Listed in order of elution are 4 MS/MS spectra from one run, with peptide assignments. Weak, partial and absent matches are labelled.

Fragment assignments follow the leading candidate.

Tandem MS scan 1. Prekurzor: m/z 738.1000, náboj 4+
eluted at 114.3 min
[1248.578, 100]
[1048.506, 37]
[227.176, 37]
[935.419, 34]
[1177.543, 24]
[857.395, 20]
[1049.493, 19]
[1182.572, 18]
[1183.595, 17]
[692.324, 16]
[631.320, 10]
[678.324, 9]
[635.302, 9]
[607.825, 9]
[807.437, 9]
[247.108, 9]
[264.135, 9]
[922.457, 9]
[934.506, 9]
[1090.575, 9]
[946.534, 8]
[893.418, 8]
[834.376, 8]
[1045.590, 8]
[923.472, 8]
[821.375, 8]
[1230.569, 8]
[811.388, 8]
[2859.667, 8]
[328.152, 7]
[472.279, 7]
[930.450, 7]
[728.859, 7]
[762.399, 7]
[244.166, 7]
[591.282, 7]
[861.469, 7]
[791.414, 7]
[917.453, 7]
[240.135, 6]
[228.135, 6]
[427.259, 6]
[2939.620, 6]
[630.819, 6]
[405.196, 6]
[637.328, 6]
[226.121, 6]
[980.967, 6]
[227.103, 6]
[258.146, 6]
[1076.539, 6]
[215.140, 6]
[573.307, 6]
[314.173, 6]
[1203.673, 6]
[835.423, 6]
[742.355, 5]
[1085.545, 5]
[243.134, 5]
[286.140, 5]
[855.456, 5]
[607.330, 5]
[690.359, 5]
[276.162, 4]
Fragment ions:
mz,ion
276.162,y2+ +EK
405.196,y3+ +E
591.282,y4+ +W
692.324,y5+ +T
821.375,y6+ +E
935.419,y7+ +N
1048.506,y8+ +L
1177.543,y9+ +E
1248.578,y10+ +A
258.146,y2-H2O+
1230.569,y10-H2O+
728.859,b12-H2O++
314.173,internal IAE
427.259,internal IIAE
472.279,internal TEKI
Proposed sequence: EEAMERLQETEKIIAELNETWEEK as its M+1 isotope [55%]; EEAMERLQ[+0.9840]ETEKIIAELNETWEEK [35%]
The 1 Da shift has two readings: isotope or deamidation.

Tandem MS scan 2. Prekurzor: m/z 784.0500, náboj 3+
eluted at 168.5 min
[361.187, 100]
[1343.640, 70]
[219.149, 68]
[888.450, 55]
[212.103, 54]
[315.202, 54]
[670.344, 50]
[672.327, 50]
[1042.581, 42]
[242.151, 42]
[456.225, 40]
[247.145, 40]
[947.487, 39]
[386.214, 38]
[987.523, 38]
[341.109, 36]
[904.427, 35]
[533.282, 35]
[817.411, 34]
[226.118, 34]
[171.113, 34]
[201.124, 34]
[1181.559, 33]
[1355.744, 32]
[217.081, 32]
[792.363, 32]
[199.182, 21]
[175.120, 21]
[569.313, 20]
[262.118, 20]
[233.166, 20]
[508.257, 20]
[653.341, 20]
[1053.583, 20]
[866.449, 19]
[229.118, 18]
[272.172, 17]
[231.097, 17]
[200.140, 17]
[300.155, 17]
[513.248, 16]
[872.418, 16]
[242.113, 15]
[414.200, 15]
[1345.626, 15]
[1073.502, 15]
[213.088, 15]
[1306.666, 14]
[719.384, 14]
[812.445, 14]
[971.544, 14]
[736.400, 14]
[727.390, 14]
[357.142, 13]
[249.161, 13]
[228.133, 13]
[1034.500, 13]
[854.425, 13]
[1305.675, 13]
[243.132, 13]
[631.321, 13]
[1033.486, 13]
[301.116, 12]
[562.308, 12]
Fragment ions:
mz,ion
175.120,y1+ +R
272.172,y2+ +P
386.214,y3+ +N
533.282,y4+ +F
670.344,y5+ +H
817.411,y6+ +F
888.450,y7+ +A
987.523,y8+ +V
1343.640,y12+
672.327,y12++
872.418,y16++
247.145,b2+ +FV
361.187,b3+ +N
508.257,b4+ +F
1345.626,b13-H2O+
219.149,a2+
242.113,internal PGS
357.142,internal DPGS
Proposed sequence: FVNFVVGQ[+0.9840]DPGSDVAFHFNPR [90%]; FVNFVVGQDPGSDVAFHFNPR as its M+1 isotope [10%]
The 1 Da shift has two readings: isotope or deamidation.

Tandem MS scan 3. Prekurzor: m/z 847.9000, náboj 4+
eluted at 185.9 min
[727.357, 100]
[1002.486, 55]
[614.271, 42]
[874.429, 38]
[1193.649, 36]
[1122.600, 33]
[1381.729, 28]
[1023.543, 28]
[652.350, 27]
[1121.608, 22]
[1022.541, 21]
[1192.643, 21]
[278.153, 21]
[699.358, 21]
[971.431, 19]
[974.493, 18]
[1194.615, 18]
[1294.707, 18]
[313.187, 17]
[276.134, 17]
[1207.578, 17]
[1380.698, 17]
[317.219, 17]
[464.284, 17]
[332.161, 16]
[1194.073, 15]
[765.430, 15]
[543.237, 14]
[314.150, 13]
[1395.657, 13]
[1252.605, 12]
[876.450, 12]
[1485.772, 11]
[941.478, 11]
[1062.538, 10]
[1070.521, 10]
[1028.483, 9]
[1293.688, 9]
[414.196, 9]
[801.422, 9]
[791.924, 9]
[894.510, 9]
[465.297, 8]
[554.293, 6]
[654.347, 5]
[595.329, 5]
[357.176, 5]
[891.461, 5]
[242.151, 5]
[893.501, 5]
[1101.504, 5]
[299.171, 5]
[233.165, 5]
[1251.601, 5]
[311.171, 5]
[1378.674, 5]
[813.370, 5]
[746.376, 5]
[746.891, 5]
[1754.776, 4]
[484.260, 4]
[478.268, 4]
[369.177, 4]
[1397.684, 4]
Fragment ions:
mz,ion
278.153,y2+ +MK
478.268,y4+ +SI
941.478,y8+
1070.521,y9+ +E
1207.578,y10+ +H
971.431,y17++
1101.504,y19++ +FL
414.196,b3+ +RC[+57.0215]P
543.237,b4+ +E
614.271,b5+ +A
727.357,b6+ +L
874.429,b7+ +F
1002.486,b8+ +Q
699.358,a6+
974.493,a8+
314.150,internal PSF-H2O
332.161,internal PSF
Proposed sequence: RC[+57.0215]PEALFQPSFLGMESC[+57.0215]GIHETTFNSIMK as its M+1 isotope [90%]
Another precursor seems to contribute: ALQSTAVEQIGMFLGK, charge 2, m/z 846.96; its peaks: b3+ 313.187, y3+ 317.219, y4+ 464.284, y5+ 595.329, y6+ 652.350, y7+ 765.430, y9+ 1022.541, y10+ 1121.608, y11+ 1192.643, y12+ 1293.688

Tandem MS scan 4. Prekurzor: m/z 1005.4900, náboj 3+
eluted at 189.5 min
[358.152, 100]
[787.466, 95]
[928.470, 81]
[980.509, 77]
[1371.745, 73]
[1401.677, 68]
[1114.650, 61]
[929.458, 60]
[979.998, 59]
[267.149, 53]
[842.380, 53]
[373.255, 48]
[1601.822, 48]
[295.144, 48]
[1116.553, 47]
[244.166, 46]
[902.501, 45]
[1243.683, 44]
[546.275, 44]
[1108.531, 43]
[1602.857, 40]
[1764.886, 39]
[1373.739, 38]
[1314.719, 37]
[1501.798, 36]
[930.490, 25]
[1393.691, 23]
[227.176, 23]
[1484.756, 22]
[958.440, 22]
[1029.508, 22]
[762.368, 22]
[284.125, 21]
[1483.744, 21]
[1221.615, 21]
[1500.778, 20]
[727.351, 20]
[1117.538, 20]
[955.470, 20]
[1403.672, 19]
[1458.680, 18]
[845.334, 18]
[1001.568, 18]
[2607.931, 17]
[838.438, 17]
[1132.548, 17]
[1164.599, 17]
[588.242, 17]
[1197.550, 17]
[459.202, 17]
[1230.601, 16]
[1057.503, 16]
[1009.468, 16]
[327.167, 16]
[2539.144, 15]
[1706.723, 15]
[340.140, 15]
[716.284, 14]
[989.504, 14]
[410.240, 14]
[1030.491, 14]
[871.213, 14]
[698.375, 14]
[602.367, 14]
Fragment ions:
mz,ion
373.255,y3+ +VVR
787.466,y7+
902.501,y8+ +D
1001.568,y9+ +V
1114.650,y10+ +L
1243.683,y11+ +E
1314.719,y12+ +A
1371.745,y13+ +G
1500.778,y14+ +E
1601.822,y15+ +T
1764.886,y16+ +Y
979.998,y18++ +GH
1483.744,y14-NH3+
358.152,internal GHY
1484.756,y14-NH3+ isotope
Proposed sequence: [+42.0106]-QSGAGNNWAKGHYTEGAELVDSVLDVVR [90%]

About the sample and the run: The sample derives from Homo sapiens. Recorded for this sample: material: colon mucosa biopsy (sigmoid); clinical group: ulcerative colitis (non-inflamed tissue); method: nanoLC C18, Q Exactive Plus, positive DDA, label-free. Precursors were fragmented using HCD.